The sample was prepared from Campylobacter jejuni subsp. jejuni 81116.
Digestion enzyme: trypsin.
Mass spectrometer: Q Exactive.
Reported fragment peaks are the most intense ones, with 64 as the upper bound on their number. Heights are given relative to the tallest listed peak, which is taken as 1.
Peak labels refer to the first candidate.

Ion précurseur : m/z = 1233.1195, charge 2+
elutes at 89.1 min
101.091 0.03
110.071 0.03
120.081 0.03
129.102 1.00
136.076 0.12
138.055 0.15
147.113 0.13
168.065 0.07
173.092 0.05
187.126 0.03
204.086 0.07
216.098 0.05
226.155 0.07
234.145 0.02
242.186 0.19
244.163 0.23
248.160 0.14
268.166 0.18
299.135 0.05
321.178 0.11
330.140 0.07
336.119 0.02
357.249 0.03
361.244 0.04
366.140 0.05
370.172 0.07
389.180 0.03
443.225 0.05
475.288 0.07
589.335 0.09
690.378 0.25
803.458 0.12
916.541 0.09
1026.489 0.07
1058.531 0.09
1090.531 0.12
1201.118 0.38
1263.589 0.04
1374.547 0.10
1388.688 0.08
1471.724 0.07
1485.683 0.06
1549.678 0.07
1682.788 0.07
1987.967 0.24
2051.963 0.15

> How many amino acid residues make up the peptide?
Its length is 23 residues.

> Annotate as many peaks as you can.
147.113  y1
248.160  y2
361.244  y3
475.288  y4
589.335  y5
690.378  y6
803.458  y7
916.541  y8
1388.688  y13
1682.788  y15
2051.963  y19
1026.489  y19(2+)
1090.531  y20(2+)
173.092  b2
1263.589  b12
1549.678  b15
129.102  y1-H2O
1987.967  y19-CH4SO
1058.531  y20-CH4SO(2+)
268.166  b3-H2O
1201.118  precursor-CH4SO(2+)
299.135  internal-PSN
330.140  internal-TNN
370.172  internal-PSNA
443.225  internal-ITNN
120.081  immonium F

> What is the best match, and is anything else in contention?
ATIKPSNAFM[Oxidation]GEGNDIITNNITK (confidence 0.99)

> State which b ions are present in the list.
b2, b12 and b15.

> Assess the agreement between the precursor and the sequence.
Calculation gives m/z 1233.1207, hence an error of -0.9 ppm.

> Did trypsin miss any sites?
It has none.